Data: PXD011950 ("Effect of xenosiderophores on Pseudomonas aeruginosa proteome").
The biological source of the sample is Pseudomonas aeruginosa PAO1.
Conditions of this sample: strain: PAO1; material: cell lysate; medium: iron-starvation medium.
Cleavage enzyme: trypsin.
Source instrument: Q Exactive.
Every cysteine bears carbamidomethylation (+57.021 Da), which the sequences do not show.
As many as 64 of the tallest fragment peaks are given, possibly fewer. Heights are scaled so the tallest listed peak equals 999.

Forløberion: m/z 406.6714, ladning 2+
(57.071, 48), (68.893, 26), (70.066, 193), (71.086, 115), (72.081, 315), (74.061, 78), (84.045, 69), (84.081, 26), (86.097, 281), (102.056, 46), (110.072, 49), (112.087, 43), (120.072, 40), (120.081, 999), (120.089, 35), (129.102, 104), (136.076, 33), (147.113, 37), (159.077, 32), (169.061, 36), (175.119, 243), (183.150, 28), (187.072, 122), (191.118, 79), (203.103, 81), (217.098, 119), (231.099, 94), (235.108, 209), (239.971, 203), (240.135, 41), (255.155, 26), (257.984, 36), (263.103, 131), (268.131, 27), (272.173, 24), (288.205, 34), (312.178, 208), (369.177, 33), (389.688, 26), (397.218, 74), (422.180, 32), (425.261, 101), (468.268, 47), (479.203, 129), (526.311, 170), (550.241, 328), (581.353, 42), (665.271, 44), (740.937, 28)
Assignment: FDAGSCR
Confidence: confident, 99%
Alternatives: none found
PTMs: only the fixed ones
Chemical formula: C32H49N11O12S
Monoisotopic mass: 811.3283 Da
Precursor error: -0.0 ppm
Explained intensity: 45%
Backbone bonds with an ion: 5 of 6
Precursor neutral mass: 811.328 Da
Stretches of unproven order: S5-C6
Explained peaks: 112.087 = Imm-R-NH3, 120.081 = Imm-F, 159.077 = int DA-CO, 175.119 = y1, 187.072 = int DA, 231.099 = y4-H2O^2+, 235.108 = a2, 263.103 = b2, 422.180 = y3, 479.203 = y4, 550.241 = y5, 665.271 = y6